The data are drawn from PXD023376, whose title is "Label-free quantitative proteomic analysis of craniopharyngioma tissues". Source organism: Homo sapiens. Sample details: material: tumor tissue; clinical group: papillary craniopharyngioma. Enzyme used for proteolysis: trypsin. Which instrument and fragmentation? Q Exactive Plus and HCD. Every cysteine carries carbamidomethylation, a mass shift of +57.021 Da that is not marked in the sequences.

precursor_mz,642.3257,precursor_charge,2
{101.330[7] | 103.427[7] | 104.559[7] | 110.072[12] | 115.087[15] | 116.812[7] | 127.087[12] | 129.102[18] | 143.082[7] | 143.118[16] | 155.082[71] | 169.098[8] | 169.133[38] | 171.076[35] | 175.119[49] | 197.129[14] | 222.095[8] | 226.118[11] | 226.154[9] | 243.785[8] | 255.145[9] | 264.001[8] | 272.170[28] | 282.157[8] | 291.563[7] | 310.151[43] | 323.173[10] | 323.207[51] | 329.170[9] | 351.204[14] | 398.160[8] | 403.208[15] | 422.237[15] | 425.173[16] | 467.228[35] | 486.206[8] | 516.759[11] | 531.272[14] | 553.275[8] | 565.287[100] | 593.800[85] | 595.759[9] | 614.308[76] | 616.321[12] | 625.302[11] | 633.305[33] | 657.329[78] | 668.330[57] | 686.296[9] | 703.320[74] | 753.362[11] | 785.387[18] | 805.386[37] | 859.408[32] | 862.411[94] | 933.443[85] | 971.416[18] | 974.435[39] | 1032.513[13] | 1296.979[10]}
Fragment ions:
mz,ion
175.119,y1 +R
272.170,y2 +P
403.208,y3 +M
531.272,y4 +Q
668.330,y5 +H
805.386,y6 +H
862.411,y7 +G
933.443,y8 +A
467.228,y8 2+
1032.513,y9 +V
516.759,y9 2+
565.287,y10 2+ +P
593.800,y11 2+ +G
155.082,b2 +PG
351.204,b4 +PV
422.237,b5 +A
616.321,b7 +GH
255.145,y2-NH3
127.087,a2
323.207,a4
169.133,int(PV-CO)
197.129,int(PV)
110.072,imm H
Proposed peptide: PGPVAGHHQMPR (prob. 0.99)
Molecular formula: C55H86N20O14S
Monoisotopic mass: 1282.6353 Da
Precursor error: +1.2 ppm
Matched intensity: 55%
Bond coverage: 11 of 11
Source protein: Protein transport protein Sec31A (SEC31A, O94979)
Residues: 814-825
Observed mass: 1282.637 Da